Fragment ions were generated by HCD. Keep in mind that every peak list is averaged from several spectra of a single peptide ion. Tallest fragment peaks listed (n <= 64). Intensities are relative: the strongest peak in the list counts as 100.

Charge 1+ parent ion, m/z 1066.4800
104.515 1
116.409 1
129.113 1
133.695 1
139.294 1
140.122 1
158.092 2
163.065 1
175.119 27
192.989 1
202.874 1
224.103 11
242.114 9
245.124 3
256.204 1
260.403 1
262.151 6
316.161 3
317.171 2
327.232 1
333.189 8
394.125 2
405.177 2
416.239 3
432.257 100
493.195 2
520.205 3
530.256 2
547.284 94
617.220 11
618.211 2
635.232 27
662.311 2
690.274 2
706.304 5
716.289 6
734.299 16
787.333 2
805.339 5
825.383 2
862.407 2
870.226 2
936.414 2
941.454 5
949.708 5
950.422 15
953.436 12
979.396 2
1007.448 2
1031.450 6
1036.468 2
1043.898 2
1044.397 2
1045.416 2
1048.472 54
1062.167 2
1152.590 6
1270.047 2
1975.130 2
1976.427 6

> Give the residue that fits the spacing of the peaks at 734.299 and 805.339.
The spacing of 71.040 matches alanine (A), whose residue mass is 71.037.

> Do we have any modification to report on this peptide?
Yes, the peptide has acetylation on the N-terminus.

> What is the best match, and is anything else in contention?
[Acetyl]-AQYDDVASR 99%

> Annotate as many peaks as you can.
| m/z | ion |
|---|---|
| 175.119 | y1 |
| 262.151 | y2 |
| 333.189 | y3 |
| 432.257 | y4 |
| 547.284 | y5 |
| 662.311 | y6 |
| 825.383 | y7 |
| 953.436 | y8 |
| 242.114 | b2 |
| 405.177 | b3 |
| 520.205 | b4 |
| 635.232 | b5 |
| 734.299 | b6 |
| 805.339 | b7 |
| 530.256 | y5-NH3 |
| 936.414 | y8-NH3 |
| 617.220 | b5-H2O |
| 618.211 | b5-NH3 |
| 716.289 | b6-H2O |
| 787.333 | b7-H2O |
| 706.304 | a6 |
| 1048.472 | prec-H2O |
| 394.125 | internal YDD |
| 493.195 | internal YDDV |
| 129.113 | imm R |

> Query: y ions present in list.
y1, y2, y3, y4, y5, y6, y7 and y8.

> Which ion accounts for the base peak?
That's y4 at m/z 432.257, in other words the last 4 residues (VASR), charge 1+.

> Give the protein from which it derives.
Keratin, type II cuticular Hb5 (KRT85, P78386), residues 297 to 305.